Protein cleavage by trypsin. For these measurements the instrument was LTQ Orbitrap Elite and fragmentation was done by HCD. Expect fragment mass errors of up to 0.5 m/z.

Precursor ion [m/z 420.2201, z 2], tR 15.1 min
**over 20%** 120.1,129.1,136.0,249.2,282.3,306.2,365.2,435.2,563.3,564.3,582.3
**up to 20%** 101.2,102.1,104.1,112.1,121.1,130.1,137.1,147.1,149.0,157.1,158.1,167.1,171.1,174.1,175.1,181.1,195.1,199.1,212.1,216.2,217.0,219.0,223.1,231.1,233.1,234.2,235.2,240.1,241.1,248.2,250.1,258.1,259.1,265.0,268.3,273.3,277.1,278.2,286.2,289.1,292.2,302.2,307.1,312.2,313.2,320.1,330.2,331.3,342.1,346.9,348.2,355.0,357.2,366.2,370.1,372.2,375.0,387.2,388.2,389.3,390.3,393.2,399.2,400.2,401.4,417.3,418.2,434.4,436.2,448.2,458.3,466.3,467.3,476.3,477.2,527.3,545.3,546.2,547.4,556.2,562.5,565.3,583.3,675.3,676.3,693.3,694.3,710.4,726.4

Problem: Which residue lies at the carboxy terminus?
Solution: Lysine (K).

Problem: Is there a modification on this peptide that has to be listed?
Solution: No, none to report.

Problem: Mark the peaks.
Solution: 147.1 -> y1; 234.2 -> y2; 365.2 -> y3; 466.3 -> y4; 563.3 -> y5; 282.3 -> y5++; 726.4 -> y6; 277.1 -> b2; 693.3 -> b6; 129.1 -> y1-H2O; 216.2 -> y2-H2O; 448.2 -> y4-H2O; 545.3 -> y5-H2O; 675.3 -> b6-H2O; 249.2 -> a2; 104.1 -> imm(M); 136.0 -> imm(Y); 366.2 -> y3 isotope; 467.3 -> y4 isotope; 564.3 -> y5 isotope; 676.3 -> b6-H2O isotope; 694.3 -> b6 isotope

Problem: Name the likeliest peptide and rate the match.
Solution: LYPTMSK (high)